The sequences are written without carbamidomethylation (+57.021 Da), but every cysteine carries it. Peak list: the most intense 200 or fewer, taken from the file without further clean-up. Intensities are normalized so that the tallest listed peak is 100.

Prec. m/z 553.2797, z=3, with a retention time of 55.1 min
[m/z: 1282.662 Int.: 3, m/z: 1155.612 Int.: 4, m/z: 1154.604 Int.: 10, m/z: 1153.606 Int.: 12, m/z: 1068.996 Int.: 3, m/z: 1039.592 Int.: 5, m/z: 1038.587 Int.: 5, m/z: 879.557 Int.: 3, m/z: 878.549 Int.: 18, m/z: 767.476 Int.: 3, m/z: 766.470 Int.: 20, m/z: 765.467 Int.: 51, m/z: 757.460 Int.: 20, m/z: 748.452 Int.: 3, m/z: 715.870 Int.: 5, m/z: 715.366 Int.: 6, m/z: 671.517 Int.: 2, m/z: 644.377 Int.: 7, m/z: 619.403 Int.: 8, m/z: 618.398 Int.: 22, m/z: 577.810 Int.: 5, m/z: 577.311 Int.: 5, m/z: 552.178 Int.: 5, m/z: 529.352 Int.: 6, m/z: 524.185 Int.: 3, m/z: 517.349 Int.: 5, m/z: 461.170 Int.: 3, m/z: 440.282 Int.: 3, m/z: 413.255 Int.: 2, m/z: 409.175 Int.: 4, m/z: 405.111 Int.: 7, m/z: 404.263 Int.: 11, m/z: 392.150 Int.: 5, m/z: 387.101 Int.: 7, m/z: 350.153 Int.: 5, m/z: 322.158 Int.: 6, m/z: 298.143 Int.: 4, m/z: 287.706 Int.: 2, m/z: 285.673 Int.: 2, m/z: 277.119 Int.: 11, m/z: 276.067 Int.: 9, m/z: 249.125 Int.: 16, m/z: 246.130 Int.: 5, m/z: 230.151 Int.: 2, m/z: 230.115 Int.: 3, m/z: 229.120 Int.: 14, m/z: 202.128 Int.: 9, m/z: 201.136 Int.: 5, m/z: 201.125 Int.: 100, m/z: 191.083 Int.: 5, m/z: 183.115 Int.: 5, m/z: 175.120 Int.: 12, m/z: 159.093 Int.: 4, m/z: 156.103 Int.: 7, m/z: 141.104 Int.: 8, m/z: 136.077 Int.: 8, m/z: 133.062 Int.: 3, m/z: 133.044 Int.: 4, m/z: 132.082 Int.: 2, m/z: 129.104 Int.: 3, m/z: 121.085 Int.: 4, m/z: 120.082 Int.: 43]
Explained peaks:
120.08	Imm-F
121.09	Imm-F isotope
133.04	Imm-C(cam)
175.12	y1
201.13	a2
202.13	a2 isotope
229.12	b2
230.15	int TK
249.13	int FT
276.07	int DC
277.12	int FE
387.10	int EDC-H2O
392.15	int FED
404.26	y3
405.11	int EDC
517.35	y4
552.18	int FEDC
577.31	y9++
577.81	y9++ isotope
618.40	y5
619.40	y5 isotope
715.37	y11++
715.87	y11++ isotope
765.47	y6
766.47	y6 isotope
767.48	y6 2nd isotope
878.55	y7
879.56	y7 isotope
1038.59	y8
1039.59	y8 isotope
1153.61	y9
1154.60	y9 isotope
1155.61	y9 2nd isotope
1282.66	y10
Matches:
1. DIFEDCIFTITKR	high, 99%
Chemical formula: C74H116N18O23S; Monoisotopic mass: 1656.8181 Da; Explained intensity: 77%; Bonds covered: 10 of 12; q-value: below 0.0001; From protein: Pre-mRNA-processing factor 40 homolog A isoform X1 (LOC113497376, A0A7E5VX70)

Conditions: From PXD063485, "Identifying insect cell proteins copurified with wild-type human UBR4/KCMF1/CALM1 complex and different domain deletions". Organism: Trichoplusia ni. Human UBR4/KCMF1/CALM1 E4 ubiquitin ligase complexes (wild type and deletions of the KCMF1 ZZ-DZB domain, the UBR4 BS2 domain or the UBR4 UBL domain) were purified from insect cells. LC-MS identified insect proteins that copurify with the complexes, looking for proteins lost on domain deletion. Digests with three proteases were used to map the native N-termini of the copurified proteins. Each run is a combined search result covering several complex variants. Recorded for this sample: strain: High Five cells; material: purified recombinant human UBR4/KCMF1/CALM1 complex with copurified insect proteins; extract: HisTrap affinity and size-exclusion purification. Digestion of the proteins employed trypsin. Acquisition details: instrument Orbitrap Exploris 480, fragmentation HCD.